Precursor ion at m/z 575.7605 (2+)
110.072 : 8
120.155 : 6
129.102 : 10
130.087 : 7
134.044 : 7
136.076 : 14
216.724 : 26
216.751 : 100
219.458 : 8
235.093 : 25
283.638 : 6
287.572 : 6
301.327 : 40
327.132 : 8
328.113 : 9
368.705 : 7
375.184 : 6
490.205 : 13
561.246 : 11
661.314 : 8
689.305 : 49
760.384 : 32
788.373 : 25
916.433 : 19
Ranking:
- RMSDAQVQTD - very high
PTMs: none
Chemical formula: C44H75N15O19S
Mass error: -1.7 ppm
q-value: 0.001
Taxon: Mus musculus
Measured neutral mass: 1149.506 Da
Cleavage: one end was not made by the enzyme
Annotated peaks: [(134.044, "y1+"), (235.093, "y2+"), (375.184, "b3+"), (490.205, "b4+"), (561.246, "b5+"), (661.314, "y6+"), (689.305, "b6+"), (788.373, "b7+"), (916.433, "b8+")]

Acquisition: Species: Mus musculus. Brain regions lysed in SDS; MED FASP digestion with LysC then trypsin without cysteine alkylation; LC-MS/MS on Q Exactive HF; MaxQuant analysis with total protein approach quantification. Recorded for this sample: strain: C57BL/10J; extract: SDS lysate, MED FASP LysC and trypsin digest. The enzyme used for digestion was trypsin. The mass spectrometer used was Q Exactive HF, with HCD as the fragmentation method.